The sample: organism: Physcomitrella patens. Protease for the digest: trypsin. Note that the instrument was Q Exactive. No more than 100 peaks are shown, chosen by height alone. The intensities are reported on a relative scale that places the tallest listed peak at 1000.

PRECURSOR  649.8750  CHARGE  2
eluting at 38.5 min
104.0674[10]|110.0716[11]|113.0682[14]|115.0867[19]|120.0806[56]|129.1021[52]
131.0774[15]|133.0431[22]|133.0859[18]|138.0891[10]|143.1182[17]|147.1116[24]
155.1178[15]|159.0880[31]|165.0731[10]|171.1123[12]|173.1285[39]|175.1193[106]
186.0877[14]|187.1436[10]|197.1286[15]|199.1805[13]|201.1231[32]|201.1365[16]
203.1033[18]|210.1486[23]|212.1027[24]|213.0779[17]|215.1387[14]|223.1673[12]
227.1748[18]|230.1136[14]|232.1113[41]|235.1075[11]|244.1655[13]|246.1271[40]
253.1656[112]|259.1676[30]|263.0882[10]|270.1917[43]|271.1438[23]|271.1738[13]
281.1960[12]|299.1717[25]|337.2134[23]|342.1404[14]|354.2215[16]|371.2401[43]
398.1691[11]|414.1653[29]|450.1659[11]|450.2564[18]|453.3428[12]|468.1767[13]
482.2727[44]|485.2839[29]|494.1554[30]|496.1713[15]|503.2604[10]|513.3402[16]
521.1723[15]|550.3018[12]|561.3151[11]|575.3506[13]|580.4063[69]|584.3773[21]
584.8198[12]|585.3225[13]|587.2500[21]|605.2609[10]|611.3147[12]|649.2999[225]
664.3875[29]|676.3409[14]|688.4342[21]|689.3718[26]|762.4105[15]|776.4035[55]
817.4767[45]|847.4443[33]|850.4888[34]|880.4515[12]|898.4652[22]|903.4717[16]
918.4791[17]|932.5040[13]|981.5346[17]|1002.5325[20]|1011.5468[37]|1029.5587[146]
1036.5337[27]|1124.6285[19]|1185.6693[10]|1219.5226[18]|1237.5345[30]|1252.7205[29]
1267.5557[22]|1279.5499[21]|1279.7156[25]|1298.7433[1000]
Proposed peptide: IRPDEISSIIR 0.99
Modifications: none
Precursor mass error: +0.0 ppm
Cleavages seen: 9 of 10
From protein: ATP synthase subunit alpha, chloroplastic (atpA, Q6YXK3)
Location: 4-14
Explained peaks: y1 175.1193; b2-NH3 253.1656; b2 270.1917; y2-NH3 271.1738; b4 482.2727; y5 575.3506; y10-NH3(2+) 584.8198; y10-NH3(2+) 13C 585.3225; b5 611.3147; y6 688.4342; y7 817.4767; b8-H2O 880.4515; b8 898.4652; y8 932.5040; b9 1011.5468; y9 1029.5587; b10 1124.6285; y10 1185.6693; prec 1298.7433
Further peaks fit a co-eluting peptide: NAIVQVDAAPFR, charge 2, m/z 650.85; its peaks: b2 186.0877; b3 299.1717; y5 561.3151; y6 676.3409; y8 903.4717; y9 1002.5325